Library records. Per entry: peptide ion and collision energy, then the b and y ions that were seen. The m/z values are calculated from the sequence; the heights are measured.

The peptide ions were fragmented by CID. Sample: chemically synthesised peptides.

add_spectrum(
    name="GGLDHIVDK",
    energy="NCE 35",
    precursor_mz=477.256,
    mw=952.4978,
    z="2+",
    mz=np.array([147.113, 228.134, 262.140, 297.156, 306.179, 343.161, 346.690, 361.208, 363.693, 420.235, 448.745, 480.220, 593.304, 611.351, 692.373, 726.378, 807.400, 839.462]),
    ab=np.array([0.278, 0.139, 0.778, 0.056, 0.111, 0.389, 0.083, 0.583, 0.444, 1.000, 0.528, 0.056, 0.861, 0.778, 0.944, 0.778, 0.944, 0.056]),
    assignment=["y1", "b3", "y2", "b6²⁺", "y5²⁺", "b4", "b7²⁺", "y3", "y6²⁺", "y7²⁺", "y8²⁺", "b5", "b6", "y5", "b7", "y6", "b8", "y7"]
)

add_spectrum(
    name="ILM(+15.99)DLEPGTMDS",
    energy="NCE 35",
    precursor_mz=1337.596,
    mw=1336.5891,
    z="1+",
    mz=np.array([510.186, 602.322, 607.239, 731.364, 736.282, 885.439, 986.486, 1111.428, 1117.527, 1232.554]),
    ab=np.array([0.010, 0.010, 1.000, 0.140, 0.050, 0.020, 0.080, 0.040, 0.280, 0.080]),
    assignment=["y5", "b5", "y6", "b6", "y7", "b8", "b9", "y10", "b10", "b11"]
)

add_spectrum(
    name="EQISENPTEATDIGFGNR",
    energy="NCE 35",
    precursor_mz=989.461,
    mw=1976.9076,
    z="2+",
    mz=np.array([346.183, 371.193, 458.225, 475.738, 493.252, 540.259, 550.273, 587.267, 590.783, 639.310, 663.357, 696.331, 701.310, 760.852, 778.384, 798.363, 804.368, 860.910, 879.432, 899.411, 924.940, 950.469, 1028.453, 1079.512, 1099.490, 1180.559, 1200.538, 1277.612, 1315.565, 1391.655, 1428.649, 1520.698, 1607.730, 1632.739, 1689.760, 1720.814, 1803.803]),
    ab=np.array([0.137, 0.082, 0.041, 0.041, 0.164, 0.068, 1.000, 0.137, 0.041, 0.137, 0.247, 0.329, 0.247, 0.096, 0.452, 0.096, 0.137, 0.233, 0.438, 0.233, 0.151, 0.822, 0.205, 0.219, 0.192, 0.068, 0.082, 0.808, 0.123, 0.356, 0.274, 0.096, 0.137, 0.068, 0.027, 0.041, 0.014]),
    assignment=["y3", "b3", "b4", "y9²⁺", "y4", "y10²⁺", "y5", "b5", "y11²⁺", "y12²⁺", "y6", "y13²⁺", "b6", "y14²⁺", "y7", "b7", "y15²⁺", "y16²⁺", "y8", "b8", "y17²⁺", "y9", "b9", "y10", "b10", "y11", "b11", "y12", "b12", "y13", "b13", "y14", "y15", "b15", "b16", "y16", "b17"]
)